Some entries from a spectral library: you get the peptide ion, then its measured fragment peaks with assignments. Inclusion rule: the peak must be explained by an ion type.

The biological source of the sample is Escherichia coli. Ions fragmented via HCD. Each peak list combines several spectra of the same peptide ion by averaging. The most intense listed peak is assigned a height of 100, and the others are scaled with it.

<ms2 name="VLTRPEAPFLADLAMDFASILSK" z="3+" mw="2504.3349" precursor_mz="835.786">
<mz_values>120.081 129.102 130.087 147.113 157.134 185.129 185.165 213.160 217.135 229.118 234.145 245.129 318.113 334.141 347.229 432.751 470.310 506.284 544.278 547.346 562.829 618.384 696.406 739.453 765.454 767.441 880.484 983.570 1011.559 1082.562 1096.654 1124.651 1310.710</mz_values>
<intensity_values>31 26 15 27 12 14 21 15 12 11 32 16 11 12 28 34 13 13 16 17 14 14 19 10 14 64 16 30 100 17 13 14 60</intensity_values>
<ann>"F immonium" "y1-H2O" "y1-NH3" "y1" "int LA-CO" "int LA" "a2" "b2" "int PF-CO" "int DL" "y2" "int PF" "int AMD" "int DFA" "y3" "b8^2" "b4" "b9^2" "int PFLAD" "y5" "b10^2" "y6" "b6" "a7" "y7" "b7" "y8" "a9" "b9" "y10" "a10" "b10" "b12"</ann>
</ms2>
P(correct): 98%